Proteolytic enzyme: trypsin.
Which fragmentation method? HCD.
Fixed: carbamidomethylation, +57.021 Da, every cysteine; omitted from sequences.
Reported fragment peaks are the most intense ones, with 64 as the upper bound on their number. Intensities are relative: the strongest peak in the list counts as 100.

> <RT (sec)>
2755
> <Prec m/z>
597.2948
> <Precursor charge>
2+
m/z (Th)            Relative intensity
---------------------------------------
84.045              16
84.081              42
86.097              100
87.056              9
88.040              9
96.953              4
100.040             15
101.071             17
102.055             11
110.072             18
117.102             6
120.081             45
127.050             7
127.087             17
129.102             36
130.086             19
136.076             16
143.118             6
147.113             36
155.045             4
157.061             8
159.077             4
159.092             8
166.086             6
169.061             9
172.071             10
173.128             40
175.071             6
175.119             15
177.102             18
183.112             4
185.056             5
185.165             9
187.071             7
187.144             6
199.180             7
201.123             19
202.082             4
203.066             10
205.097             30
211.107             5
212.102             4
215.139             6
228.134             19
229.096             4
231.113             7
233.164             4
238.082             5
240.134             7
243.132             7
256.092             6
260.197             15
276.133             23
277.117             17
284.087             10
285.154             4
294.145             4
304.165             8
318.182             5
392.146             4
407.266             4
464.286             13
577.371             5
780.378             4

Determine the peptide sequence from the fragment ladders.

The neutral mass calculated from the precursor m/z 597.2948 and charge 2+ is 1192.575 Da.

The y ladder begins at 19.018 (water plus a proton) and is read from the C-terminus:
y1 147.113: +128.095 = K
y2 260.197: +113.084 = L/I
y3 407.266: +147.069 = F
y4 464.286: +57.020 = G
y5 577.371: +113.085 = L/I
The whole peptide (MH+) lies 616.21 above the last y ion, matching a stretch that the mass alone does not identify

Reading the b ions from the N-terminus, with a proton (1.007) as the start:
b1 100.040: +99.033 = G with the terminal +42.01
b2 187.071: +87.031 = S

b 187.071 plus y 577.371 differs from the neutral mass plus two protons by 430.15 = a stretch that the mass alone does not identify

Combined: (+42.01)-GS<430.15>LGFLK. These steps give only the mass of each gap. Leu and Ile weigh the same, so both are written L.

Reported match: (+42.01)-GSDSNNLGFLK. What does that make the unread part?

- DSNN: calculated 430.145, observed 430.15
Whole peptide: calculated 1192.572 Da, measured 1192.575.

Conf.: 0.99
Fragment matches:
84.081,Imm-K-NH3
86.097,Imm-L/I
87.056,Imm-N
88.040,Imm-D
100.040,b1
120.081,Imm-F
129.102,y1-H2O
130.086,y1-NH3
147.113,y1
159.077,a2
169.061,b2-H2O
187.071,b2
260.197,y2
284.087,b3-H2O
285.154,internal-NLG
318.182,internal-LGF
407.266,y3
464.286,y4
577.371,y5